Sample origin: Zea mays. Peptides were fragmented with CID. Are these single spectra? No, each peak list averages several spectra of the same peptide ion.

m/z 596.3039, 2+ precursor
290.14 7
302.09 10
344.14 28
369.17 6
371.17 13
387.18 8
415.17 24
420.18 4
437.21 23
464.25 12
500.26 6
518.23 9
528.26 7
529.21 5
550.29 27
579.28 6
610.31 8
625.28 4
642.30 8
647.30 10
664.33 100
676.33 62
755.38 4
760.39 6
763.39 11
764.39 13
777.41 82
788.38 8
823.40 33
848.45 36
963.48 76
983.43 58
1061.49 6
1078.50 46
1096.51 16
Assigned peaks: 290.14 y2; 302.09 internal DDA; 344.14 b3; 387.18 a4; 415.17 b4; 420.18 y3-NH3; 437.21 y3; 500.26 a5; 528.26 b5; 550.29 y4; 625.28 b6-NH3; 642.30 b6; 647.30 y5-NH3; 664.33 y5; 755.38 b7; 760.39 y6-NH3; 777.41 y6; 848.45 y7; 963.48 y8; 1061.49 y9-NH3; 1078.50 y9
Match: LDDALNLFDR (almost certain, 99%)
PTMs: none; Theoretical neutral mass: 1190.5932 Da; Explained intensity: 67%; Backbone bonds with an ion: 8 of 9; Stretches of unproven order: D9-R10